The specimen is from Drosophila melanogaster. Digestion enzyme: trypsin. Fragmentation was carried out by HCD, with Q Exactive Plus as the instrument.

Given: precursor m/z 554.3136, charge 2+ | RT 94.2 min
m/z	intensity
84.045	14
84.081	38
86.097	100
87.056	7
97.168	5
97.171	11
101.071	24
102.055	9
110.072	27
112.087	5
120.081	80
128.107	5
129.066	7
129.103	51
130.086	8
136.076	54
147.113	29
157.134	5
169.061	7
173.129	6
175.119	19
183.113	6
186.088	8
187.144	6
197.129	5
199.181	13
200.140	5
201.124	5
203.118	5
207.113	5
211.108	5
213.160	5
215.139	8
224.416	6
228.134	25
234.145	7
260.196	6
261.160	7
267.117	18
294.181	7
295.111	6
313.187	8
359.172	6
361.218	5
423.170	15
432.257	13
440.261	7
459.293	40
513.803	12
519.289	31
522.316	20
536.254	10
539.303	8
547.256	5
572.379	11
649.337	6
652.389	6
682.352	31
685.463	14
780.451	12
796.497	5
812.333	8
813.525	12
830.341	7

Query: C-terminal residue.
K (lysine).

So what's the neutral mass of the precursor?
Using (m/z − 1.00728) × 2, the mass is 1106.613 Da.

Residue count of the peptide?
Number of residues: 9.

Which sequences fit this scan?
M[Oxidation]FQLLPSKK 0.99

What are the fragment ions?
imm(Q-NH3) at 84.045 | imm(K-NH3) at 84.081 | imm(L/I) at 86.097 | imm(Q) at 101.071 | imm(F) at 120.081 | y1-H2O at 129.103 | y1-NH3 at 130.086 | y1 at 147.113 | a2 at 267.117 | b2 at 295.111 | int(PSK) at 313.187 | b3-CH4SO at 359.172 | b3 at 423.170 | y4 at 459.293 | p-CH4SO 2+ at 522.316 | b4 at 536.254 | y5 at 572.379 | b5 at 649.337 | y6 at 685.463 | y7-NH3 at 796.497 | y7 at 813.525
Likely co-fragmented peptide: QFHTDNSFYSASVR, charge 3, m/z 553.59; its peaks: y1 at 175.119 | y3 at 361.218 | y4 at 432.257 | y5 at 519.289 | y6 at 682.352 | b7 at 830.341